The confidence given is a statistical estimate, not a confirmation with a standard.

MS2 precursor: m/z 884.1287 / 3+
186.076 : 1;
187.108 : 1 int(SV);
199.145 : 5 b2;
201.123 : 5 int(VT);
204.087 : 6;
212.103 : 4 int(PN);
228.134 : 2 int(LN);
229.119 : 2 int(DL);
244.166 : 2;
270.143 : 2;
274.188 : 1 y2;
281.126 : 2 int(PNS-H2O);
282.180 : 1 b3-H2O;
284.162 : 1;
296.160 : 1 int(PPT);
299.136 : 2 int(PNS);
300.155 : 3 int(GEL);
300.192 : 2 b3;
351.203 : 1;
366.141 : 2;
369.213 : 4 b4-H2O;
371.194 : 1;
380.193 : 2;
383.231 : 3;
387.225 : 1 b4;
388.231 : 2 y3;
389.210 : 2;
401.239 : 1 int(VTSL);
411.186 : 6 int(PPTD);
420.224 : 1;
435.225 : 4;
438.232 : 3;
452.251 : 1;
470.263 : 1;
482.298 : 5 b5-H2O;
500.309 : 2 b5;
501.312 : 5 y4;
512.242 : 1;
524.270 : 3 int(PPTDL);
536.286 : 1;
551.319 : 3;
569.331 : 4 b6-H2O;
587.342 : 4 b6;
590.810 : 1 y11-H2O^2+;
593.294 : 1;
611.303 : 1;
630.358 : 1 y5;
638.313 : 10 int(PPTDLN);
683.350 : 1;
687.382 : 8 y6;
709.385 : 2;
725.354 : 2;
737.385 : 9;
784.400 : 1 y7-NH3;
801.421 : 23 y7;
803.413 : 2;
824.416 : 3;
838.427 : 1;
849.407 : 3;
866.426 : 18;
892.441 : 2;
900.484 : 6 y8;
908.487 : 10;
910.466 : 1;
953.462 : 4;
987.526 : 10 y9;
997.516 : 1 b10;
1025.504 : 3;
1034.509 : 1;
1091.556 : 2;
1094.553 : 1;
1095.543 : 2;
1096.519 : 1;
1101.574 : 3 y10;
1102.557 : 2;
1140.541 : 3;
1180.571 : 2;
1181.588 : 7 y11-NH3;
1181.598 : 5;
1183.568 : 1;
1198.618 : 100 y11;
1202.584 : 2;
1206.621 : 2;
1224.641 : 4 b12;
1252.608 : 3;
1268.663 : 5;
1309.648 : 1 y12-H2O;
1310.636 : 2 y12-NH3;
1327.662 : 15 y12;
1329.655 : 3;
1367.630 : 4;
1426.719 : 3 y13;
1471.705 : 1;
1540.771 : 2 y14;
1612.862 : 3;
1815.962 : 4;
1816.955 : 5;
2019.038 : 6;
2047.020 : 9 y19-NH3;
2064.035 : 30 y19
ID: VVTSLSPPTDLNVEPNSVNGELNVR
Confidence: confident, 99%
Modifications: none; Calculated monoisotopic mass: 2649.3610 Da; Mass error: +1.2 ppm; Share of listed intensity explained: 66%; Protein: Fibronectin (fn1b, A2CEW3); Position in protein: 1171-1195

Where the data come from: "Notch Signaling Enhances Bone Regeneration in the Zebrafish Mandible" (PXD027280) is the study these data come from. Biological source: Danio rerio. Conditions of this sample: material: regenerating mandible tissue. Digest: trypsin. MS/MS acquired on Q Exactive HF. Peaks come from MaxQuant's processed lists, in which most multiply charged fragments are given as 1+.